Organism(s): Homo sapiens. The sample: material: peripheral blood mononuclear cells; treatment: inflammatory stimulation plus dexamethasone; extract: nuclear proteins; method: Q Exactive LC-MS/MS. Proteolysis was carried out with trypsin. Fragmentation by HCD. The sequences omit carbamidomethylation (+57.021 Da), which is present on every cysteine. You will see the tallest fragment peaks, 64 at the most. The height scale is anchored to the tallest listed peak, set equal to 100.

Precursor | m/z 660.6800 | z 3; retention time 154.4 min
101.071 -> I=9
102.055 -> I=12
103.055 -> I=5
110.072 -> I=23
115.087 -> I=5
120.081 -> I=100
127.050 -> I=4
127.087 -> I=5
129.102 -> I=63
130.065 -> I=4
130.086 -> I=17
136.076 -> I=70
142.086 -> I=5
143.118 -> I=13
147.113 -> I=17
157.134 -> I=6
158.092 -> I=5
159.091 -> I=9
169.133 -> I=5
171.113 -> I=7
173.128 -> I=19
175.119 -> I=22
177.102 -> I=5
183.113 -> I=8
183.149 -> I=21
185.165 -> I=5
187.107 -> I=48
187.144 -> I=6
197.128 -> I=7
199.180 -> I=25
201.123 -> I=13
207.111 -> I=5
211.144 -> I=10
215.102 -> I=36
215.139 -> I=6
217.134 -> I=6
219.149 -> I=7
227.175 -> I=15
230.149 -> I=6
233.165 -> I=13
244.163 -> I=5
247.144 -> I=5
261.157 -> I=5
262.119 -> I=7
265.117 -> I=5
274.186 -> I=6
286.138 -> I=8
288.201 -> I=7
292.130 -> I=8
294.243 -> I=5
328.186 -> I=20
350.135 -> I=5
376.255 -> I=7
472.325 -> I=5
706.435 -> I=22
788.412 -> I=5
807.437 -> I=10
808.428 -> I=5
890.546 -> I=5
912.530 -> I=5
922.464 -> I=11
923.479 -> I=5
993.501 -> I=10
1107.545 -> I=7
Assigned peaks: 120.081 [immonium F]; 129.102 [y1-18]; 130.086 [y1-17]; 147.113 [y1]; 187.107 [a2]; 215.102 [b2]; 286.138 [internal LGD]; 328.186 [b3]; 376.255 [y3]; 807.437 [y7]; 922.464 [y8]; 993.501 [y9]; 1107.545 [y10]
Candidate: DVILLGDFNADCASLTKK
ID confidence: strong, 90%
Formula: C86H142N22O29S
Theoretical neutral mass: 1979.0034 Da
Protein match: Deoxyribonuclease-1-like 1 (DNASE1L1, P49184)
Location: 176-193
Observed mass: 1979.018 Da
Order not shown by the fragments: D1-V2, L4-F8, C12-L15, T16-K17